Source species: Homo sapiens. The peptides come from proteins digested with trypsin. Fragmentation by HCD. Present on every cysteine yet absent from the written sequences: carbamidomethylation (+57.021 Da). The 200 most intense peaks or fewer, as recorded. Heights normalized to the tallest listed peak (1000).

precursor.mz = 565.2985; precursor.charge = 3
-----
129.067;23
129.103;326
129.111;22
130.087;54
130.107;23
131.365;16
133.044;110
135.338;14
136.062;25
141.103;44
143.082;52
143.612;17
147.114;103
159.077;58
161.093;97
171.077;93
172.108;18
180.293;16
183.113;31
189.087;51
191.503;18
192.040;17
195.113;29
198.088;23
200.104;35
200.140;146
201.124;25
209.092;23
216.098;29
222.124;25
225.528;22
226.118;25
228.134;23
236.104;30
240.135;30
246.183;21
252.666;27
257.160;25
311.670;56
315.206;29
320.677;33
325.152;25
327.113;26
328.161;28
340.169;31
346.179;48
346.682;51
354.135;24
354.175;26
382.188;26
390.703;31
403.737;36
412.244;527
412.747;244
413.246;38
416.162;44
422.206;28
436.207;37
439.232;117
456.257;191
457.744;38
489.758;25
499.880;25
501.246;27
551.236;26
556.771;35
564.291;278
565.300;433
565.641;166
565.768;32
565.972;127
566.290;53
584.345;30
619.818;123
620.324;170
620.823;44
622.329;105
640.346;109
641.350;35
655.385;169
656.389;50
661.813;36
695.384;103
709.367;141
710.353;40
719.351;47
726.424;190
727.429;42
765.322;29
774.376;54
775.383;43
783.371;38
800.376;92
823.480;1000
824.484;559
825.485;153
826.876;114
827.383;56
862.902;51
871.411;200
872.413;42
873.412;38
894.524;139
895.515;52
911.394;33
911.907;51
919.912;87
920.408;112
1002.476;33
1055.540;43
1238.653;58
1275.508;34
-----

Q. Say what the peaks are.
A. 129.103 = y1-18, 130.087 = y1-17, 130.107 = y1-18 isotope, 133.044 = Imm-C(cam), 147.114 = y1, 159.077 = internal AS, 172.108 = internal QA-28, 195.113 = internal PP, 200.104 = internal QA, 200.140 = y2-18, 201.124 = y2-17, 226.118 = internal QP, 240.135 = b2-17, 257.160 = b2, 311.670 = b6-18^2+, 315.206 = y3, 320.677 = b6^2+, 328.161 = internal QAQ, 403.737 = y8-17^2+, 412.244 = y8^2+, 412.747 = y8^2+ isotope, 413.246 = y8^2+ 2nd isotope, 416.162 = internal PSCA, 436.207 = b8^2+, 439.232 = b4-17, 456.257 = b4, 565.300 = p^3+, 619.818 = y12^2+, 620.324 = y12^2+ isotope, 620.823 = y12^2+ 2nd isotope, 622.329 = b6-18, 640.346 = b6, 641.350 = b6 isotope, 655.385 = y6, 656.389 = y6 isotope, 710.353 = y14-18^2+, 726.424 = y7, 727.429 = y7 isotope, 774.376 = b15^2+, 800.376 = b7, 823.480 = y8, 824.484 = y8 isotope, 825.485 = y8 2nd isotope, 871.411 = b8, 872.413 = b8 isotope, 873.412 = b8 2nd isotope, 894.524 = y9, 1238.653 = y12

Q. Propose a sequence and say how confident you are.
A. KQAQPSCAPASRPPAK, probability 0.99

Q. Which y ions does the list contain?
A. y1, y3, y6, y7, y8, y9 and y12.

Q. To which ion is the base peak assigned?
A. The annotation at m/z 823.480 is y8, which stands for the last 8 residues (PASRPPAK), charge 1+.

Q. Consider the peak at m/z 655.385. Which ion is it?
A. The peak at m/z 655.385 comes from y6, that is, the last 6 residues (SRPPAK), charge 1+.